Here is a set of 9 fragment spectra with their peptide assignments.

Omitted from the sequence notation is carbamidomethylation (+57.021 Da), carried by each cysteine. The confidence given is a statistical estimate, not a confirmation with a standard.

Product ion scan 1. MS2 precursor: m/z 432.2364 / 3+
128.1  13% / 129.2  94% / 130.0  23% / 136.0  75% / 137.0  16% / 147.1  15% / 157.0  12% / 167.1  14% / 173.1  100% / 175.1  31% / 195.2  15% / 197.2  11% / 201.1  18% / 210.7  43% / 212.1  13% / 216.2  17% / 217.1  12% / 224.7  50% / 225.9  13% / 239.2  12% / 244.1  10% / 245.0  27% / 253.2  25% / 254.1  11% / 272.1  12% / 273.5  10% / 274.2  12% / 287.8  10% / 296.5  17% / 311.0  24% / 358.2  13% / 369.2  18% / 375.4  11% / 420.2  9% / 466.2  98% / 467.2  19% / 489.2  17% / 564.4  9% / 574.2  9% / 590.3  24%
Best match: RPGHGSLTNISR
Chance of being right: 0.99
Fragment assignments: 129.2 -> a1; 224.7 -> b4^2+; 175.1 -> y1; 253.2 -> b5^2+; 590.3 -> y5; 311.0 -> b3; 489.2 -> y4; 296.5 -> b6^2+; 358.2 -> y3-NH3; 375.4 -> y3

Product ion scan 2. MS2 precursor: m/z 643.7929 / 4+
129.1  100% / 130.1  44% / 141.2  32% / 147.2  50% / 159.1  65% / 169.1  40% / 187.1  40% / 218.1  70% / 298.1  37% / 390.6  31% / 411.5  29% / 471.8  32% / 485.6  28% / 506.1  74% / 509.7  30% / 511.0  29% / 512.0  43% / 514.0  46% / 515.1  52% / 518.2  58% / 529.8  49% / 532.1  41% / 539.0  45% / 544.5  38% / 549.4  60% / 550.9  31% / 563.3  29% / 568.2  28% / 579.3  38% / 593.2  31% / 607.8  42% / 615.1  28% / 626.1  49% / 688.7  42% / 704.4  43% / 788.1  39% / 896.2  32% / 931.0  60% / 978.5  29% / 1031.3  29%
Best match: DANNPAENGDAKTDQAQKADGAGDAK
Chance of being right: 0.90
Fragment assignments: 129.1 -> y1-H2O; 218.1 -> y2; 159.1 -> a2; 931.0 -> y19^2+; 518.2 -> y6; 147.2 -> y1; 704.4 -> y8; 688.7 -> y14^2+; 169.1 -> b2-H2O; 187.1 -> b2; 788.1 -> y16^2+; 1031.3 -> y21^2+ or y11; 615.1 -> y19-H2O^3+ or y7-H2O

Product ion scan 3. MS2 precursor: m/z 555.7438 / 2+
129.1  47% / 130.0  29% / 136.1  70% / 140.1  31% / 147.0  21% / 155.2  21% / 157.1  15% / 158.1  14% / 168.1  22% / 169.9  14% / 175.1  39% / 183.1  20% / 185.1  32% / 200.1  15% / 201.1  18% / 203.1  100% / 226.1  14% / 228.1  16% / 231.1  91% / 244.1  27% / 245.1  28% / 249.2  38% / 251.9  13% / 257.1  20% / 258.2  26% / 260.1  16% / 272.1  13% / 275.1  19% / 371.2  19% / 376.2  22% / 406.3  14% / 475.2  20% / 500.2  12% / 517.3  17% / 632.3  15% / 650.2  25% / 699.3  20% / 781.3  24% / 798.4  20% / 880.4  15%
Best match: TEVMDEMQK
Chance of being right: 0.99
Fragment assignments: 203.1 -> a2; 231.1 -> b2; 129.1 -> y1-H2O; 258.2 -> y2-NH3; 650.2 -> y5; 781.3 -> y6; 147.0 -> y1; 257.1 -> y2-H2O; 275.1 -> y2; 880.4 -> y7; 632.3 -> y5-H2O; 406.3 -> y3

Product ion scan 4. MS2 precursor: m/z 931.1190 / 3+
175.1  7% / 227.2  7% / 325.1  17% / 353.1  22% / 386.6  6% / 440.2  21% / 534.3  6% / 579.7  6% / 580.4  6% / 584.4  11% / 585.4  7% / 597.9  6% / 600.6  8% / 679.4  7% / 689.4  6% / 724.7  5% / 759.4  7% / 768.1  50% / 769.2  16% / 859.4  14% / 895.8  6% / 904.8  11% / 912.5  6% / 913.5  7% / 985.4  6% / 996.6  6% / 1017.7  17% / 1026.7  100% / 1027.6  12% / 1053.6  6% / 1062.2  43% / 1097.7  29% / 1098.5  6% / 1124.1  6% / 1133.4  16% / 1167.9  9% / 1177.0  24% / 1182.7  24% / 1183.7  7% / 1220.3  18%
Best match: (pyro)-QAGLSSAAAPFSADSPRPTHPSPQSSTR
Chance of being right: 0.90
Fragment assignments: 1026.7 -> y19^2+; 768.1 -> y14^2+; 1062.2 -> y20^2+; 1097.7 -> y21^2+; 1177.0 -> y23^2+; 353.1 -> b4; 440.2 -> b5; 1220.3 -> y24^2+; 325.1 -> a4; 1017.7 -> y19-H2O^2+; 1133.4 -> y22^2+; 859.4 -> y8; 904.8 -> y17^2+; 1167.9 -> y23-H2O^2+ or y23-NH3^2+; 175.1 -> y1; 996.6 -> y9; 1124.1 -> y22-H2O^2+

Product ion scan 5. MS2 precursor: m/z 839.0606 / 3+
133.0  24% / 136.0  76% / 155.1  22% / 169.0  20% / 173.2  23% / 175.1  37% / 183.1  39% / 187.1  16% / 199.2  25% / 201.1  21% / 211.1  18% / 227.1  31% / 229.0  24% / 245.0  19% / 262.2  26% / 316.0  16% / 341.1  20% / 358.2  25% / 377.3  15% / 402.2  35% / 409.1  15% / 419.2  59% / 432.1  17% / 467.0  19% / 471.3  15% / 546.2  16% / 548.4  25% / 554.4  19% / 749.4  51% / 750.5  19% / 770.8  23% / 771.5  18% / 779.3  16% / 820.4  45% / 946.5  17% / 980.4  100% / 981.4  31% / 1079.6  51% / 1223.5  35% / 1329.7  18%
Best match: VTSLDELLEGESYVCASNEPFR
Chance of being right: 0.90
Fragment assignments: 980.4 -> y8; 136.0 -> imm(Y); 419.2 -> y3; 1079.6 -> y9; 749.4 -> y6; 820.4 -> y7; 183.1 -> b2-H2O; 175.1 -> y1; 402.2 -> y3-NH3; 981.4 -> y8 M+1; 548.4 -> y4; 173.2 -> a2; 201.1 -> b2; 750.5 -> y6 M+1; 1329.7 -> y11

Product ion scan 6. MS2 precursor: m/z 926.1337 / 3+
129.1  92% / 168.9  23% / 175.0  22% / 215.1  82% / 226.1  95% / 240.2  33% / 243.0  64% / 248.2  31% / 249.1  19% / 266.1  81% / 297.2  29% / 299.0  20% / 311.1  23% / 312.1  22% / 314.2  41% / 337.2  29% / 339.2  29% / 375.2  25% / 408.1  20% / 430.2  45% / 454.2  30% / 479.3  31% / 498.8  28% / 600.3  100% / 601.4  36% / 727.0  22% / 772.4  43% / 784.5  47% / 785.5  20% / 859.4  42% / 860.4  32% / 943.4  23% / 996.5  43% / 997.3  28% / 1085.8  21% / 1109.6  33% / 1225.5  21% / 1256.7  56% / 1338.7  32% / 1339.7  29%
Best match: HKPGAVQETTFELGGDIHSGTALPASR
Chance of being right: 0.90
Fragment assignments: 266.1 -> b2; 430.2 -> y4; 996.5 -> y10; 772.4 -> y8; 859.4 -> y9; 1109.6 -> y11; 1338.7 -> y14; 248.2 -> b2-H2O; 1339.7 -> y14 M+1; 997.3 -> y10 M+1; 498.8 -> y10^2+; 175.0 -> y1

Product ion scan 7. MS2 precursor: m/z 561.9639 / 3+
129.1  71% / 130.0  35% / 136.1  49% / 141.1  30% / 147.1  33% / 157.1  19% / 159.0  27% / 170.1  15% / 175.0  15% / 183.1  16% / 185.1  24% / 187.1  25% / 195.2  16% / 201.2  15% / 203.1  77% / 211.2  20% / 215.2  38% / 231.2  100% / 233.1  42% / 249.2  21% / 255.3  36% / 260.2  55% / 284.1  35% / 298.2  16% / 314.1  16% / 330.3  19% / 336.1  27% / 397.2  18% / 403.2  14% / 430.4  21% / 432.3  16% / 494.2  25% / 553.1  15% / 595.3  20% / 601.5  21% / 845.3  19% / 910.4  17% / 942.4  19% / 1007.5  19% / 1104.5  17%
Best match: APWKPPPSDIYGDLK
Chance of being right: 0.99
Fragment assignments: 129.1 -> y1-H2O; 260.2 -> y2; 136.1 -> imm(Y); 147.1 -> y1; 141.1 -> a2; 159.0 -> imm(W); 601.5 -> y11^2+; 595.3 -> y5; 1007.5 -> y9; 910.4 -> y8; 1104.5 -> y10; 298.2 -> y5^2+; 432.3 -> y4; 553.1 -> y10^2+; 403.2 -> y7-H2O^2+

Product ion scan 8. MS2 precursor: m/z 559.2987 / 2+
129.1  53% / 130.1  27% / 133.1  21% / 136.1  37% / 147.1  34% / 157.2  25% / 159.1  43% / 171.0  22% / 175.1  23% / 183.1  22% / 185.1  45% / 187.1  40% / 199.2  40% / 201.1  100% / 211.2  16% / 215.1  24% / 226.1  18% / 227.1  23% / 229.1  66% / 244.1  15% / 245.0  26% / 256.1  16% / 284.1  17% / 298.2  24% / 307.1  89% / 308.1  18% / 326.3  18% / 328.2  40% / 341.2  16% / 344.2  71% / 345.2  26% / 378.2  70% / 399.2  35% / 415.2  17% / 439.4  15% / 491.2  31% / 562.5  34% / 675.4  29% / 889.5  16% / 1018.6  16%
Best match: VEDVLALACK
Chance of being right: 0.99
Fragment assignments: 201.1 -> a2; 307.1 -> y2; 344.2 -> b3; 378.2 -> y3; 229.1 -> b2; 129.1 -> y1-H2O; 147.1 -> y1; 562.5 -> y5; 491.2 -> y4; 675.4 -> y6; 326.3 -> b3-H2O; 415.2 -> a4; 1018.6 -> y9; 889.5 -> y8; 211.2 -> b2-H2O

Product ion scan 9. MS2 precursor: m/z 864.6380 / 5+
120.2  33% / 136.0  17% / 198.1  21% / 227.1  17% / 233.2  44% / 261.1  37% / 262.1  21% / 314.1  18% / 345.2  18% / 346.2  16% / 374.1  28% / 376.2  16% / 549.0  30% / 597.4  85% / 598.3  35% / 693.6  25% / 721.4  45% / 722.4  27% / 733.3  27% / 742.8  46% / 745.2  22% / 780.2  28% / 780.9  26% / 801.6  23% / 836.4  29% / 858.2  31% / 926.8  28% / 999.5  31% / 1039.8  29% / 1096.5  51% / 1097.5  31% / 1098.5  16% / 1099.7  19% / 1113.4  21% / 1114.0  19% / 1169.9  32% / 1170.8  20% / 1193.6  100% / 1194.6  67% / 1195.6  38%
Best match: IFLHGNNLNSLHQLIHPEFLPSEFGGTLPPYDMGTWAR
Chance of being right: 0.90
Fragment assignments: 1193.6 -> y10; 597.4 -> y10^2+; 1194.6 -> y10 M+1; 1096.5 -> y9; 742.8 -> b19^3+; 721.4 -> y6; 233.2 -> a2; 261.1 -> b2; 120.2 -> imm(F); 1169.9 -> b20^2+; 858.2 -> b15^2+; 1097.5 -> y9 M+1; 999.5 -> y8; 549.0 -> y9^2+; 1039.8 -> b18^2+ or y19-NH3^2+; 836.4 -> y7; 926.8 -> b16^2+; 374.1 -> b3; 780.2 -> b20^3+; 722.4 -> y6 M+1; 733.3 -> y13^2+; 801.6 -> b14^2+; 745.2 -> b13^2+; 1113.4 -> b19^2+; 1099.7 -> y29^3+; 136.0 -> imm(Y)

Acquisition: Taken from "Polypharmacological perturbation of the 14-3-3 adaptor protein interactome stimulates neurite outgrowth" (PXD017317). The sample analysed here came from Rattus norvegicus. Enzyme: trypsin. The mass spectrometer used for acquisition was Orbitrap Fusion. Fragment tolerance: 0.5 m/z.